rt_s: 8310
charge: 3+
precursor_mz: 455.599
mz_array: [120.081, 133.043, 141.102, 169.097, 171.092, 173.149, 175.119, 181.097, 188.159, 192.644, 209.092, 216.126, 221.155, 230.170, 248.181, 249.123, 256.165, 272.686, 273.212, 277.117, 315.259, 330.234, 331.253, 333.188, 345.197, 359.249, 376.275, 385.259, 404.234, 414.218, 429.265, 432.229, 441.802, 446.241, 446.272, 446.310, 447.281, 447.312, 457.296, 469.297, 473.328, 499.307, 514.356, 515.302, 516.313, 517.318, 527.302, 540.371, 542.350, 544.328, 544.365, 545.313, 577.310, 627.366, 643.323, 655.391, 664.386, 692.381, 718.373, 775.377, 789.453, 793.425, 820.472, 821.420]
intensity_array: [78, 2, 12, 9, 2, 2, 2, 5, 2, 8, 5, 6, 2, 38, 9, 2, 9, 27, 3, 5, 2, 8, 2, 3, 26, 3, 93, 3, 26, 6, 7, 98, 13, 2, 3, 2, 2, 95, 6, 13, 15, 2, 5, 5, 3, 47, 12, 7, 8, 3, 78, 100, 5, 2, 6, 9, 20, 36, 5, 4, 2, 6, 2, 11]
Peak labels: 376.275 y1 | 447.312 y2 | 544.365 y3 | 272.686 y3 2+ | 820.472 y5 | 345.197 b1 | 432.229 b2 | 545.313 b3 | 692.381 b4 | 821.420 b5 | 359.249 y1-NH3 | 655.391 y4-H2O | 414.218 b2-H2O | 527.302 b3-H2O | 404.234 a2 | 517.318 a3 | 664.386 a4 | 793.425 a5 | 141.102 int PA-CO | 169.097 int PA | 249.123 int FE-CO | 277.117 int FE | 120.081 immonium F | 230.170 intact tag
Best hit: (tmt)-DSIFEPAK(tmt), 99%
Modified residues: a TMT 6/10/11-plex tag on the N-terminus and a TMT 6/10/11-plex tag on K8 | Calculated mass: 1363.7753 Da | Intensity explained: 81% | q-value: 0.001 | Source protein: Double-stranded RNA-specific adenosine deaminase (ADAR, P55265) | Location: 937-944 | Protein's organism: Homo sapiens | Precursor neutral mass: 1363.775 Da | Residues the ladder does not order: none

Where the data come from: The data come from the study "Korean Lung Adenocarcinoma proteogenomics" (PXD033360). This one is from Homo sapiens. Recorded for this sample: material: lung tissue; clinical group: never-smoker lung adenocarcinoma without EGFR or ALK alteration; extract: tryptic peptides, high-pH reversed-phase fraction, global proteome; fraction: 15. Enzyme: trypsin. Run on Q Exactive, fragmented with HCD.